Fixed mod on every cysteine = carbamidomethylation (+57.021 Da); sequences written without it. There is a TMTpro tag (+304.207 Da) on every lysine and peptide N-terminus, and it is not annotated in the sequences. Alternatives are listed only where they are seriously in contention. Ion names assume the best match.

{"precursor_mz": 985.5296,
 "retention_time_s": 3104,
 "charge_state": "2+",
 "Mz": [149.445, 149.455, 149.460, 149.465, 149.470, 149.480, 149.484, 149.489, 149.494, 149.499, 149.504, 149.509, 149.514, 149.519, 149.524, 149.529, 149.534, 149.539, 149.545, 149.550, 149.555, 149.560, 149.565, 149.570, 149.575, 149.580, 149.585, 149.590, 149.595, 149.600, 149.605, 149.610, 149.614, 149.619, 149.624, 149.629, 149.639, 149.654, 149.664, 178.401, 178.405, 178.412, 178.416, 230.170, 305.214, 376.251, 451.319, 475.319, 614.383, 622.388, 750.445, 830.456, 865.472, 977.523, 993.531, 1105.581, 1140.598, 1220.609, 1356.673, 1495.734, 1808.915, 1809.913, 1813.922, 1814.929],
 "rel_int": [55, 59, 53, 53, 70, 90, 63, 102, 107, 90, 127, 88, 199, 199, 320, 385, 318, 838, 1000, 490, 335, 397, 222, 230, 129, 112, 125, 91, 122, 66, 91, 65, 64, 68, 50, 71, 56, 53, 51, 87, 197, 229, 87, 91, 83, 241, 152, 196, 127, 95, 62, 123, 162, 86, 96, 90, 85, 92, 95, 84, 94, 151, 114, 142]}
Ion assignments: 305.214 = tag ion, 376.251 = b1, 451.319 = y1, 475.319 = b2, 614.383 = y2, 622.388 = b3, 750.445 = b4, 830.456 = y4, 865.472 = b5, 977.523 = y5, 993.531 = b6, 1105.581 = y6, 1140.598 = b7, 1220.609 = y7, 1356.673 = b9, 1495.734 = y9
ID: AVFQDQFSEYK
P(correct): 0.99
PTMs: only the fixed ones | Molecular formula: C79[13C]14H138N16[15N]4O26 | Explained intensity: 18% | Cleavages seen: 9 of 10 | Protein match: MARVEL domain-containing protein 2 (MARVELD2, Q8N4S9) | Organism: Homo sapiens | Neutral mass: 1969.045 Da | Residues the ladder does not order: S8-E9

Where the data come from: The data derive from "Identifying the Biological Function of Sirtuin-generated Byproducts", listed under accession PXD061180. Taxon: Homo sapiens. Experimental condition: strain: HCT116; material: cell lysate; extract: soluble fraction after 48-58 °C heat gradient; multiplexed treatments: water control, O-acetyl-ADP-ribose, ADP-ribose, nicotinamide, NAD, AMP (1 mM each). Enzyme: trypsin. Fragmentation by HCD; spectra measured on Orbitrap Fusion Lumos.